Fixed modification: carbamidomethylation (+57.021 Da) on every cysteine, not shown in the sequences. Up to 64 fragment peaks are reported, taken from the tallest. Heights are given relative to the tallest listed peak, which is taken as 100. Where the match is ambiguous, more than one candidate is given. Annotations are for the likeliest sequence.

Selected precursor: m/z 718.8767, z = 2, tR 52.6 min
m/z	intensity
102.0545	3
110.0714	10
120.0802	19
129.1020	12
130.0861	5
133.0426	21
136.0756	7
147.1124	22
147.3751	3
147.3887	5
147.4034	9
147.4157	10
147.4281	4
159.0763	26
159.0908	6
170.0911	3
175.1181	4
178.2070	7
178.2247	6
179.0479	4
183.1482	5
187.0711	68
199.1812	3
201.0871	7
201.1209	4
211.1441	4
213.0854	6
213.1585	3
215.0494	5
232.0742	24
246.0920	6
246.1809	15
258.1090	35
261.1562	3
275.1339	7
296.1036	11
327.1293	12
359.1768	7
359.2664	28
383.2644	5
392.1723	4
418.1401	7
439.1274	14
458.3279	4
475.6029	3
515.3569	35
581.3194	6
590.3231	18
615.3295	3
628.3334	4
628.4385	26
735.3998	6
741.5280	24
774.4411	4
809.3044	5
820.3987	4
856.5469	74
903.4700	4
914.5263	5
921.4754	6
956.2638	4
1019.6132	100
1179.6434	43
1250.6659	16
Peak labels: 147.11: y1, 246.18: y2, 359.27: y3, 458.33: y4, 515.36: y5, 628.44: y6, 741.53: y7, 856.55: y8, 1019.61: y9, 1179.64: y10, 590.32: y10^2+, 1250.67: y11, 187.07: b2, 258.11: b3, 418.14: b4, 809.30: b7, 129.10: y1-H2O, 130.09: y1-NH3, 581.32: y10-H2O^2+, 159.08: a2, 213.16: internal-VL, 232.07: internal-AC, 383.26: internal-LLGV, 439.13: internal-CYD, 133.04: immonium C(cam), 136.08: immonium Y
Ranked matches:
* DAACYDLLGVLVK (0.99)
Mods: only the fixed ones; Error: +0.5 ppm; Share of listed intensity explained: 74%; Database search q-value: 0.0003; Observed mass: 1435.739 Da

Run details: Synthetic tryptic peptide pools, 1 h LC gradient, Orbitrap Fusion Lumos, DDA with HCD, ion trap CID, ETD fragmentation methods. Fragment ions were generated by HCD. No biological sample was used; the peptides were synthesised.